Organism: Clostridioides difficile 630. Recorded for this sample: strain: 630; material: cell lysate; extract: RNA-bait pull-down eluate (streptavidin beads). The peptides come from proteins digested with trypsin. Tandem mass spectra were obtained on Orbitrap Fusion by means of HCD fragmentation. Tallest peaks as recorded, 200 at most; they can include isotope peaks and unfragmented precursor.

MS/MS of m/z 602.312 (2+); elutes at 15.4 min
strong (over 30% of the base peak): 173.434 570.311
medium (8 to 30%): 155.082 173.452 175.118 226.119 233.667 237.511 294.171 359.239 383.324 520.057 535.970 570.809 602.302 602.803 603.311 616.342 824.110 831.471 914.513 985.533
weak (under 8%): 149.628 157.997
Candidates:
  GPAM(+15.99)SKQEAIR | secure, 99%
Calculated monoisotopic mass: 1202.6078 Da | Matched intensity: 35% | Bonds covered: 6 of 10 | Protein match: Nicotinate-nucleotide--dimethylbenzimidazole phosphoribosyltransferase (cobT, Q180T6) | Residues: 140-150 | Taxon: Clostridioides difficile | Measured neutral mass: 1202.609 Da | Residues the ladder does not order: G1-P2, S5-K6, Q7-E8, A9-I10
Peak labels: [(175.12, "y1"), (359.24, "y3"), (616.34, "y5"), (831.47, "y7"), (155.08, "b2"), (226.12, "b3"), (570.31, "p-CH4SO 2+"), (570.81, "p-CH4SO 2+ isotope")]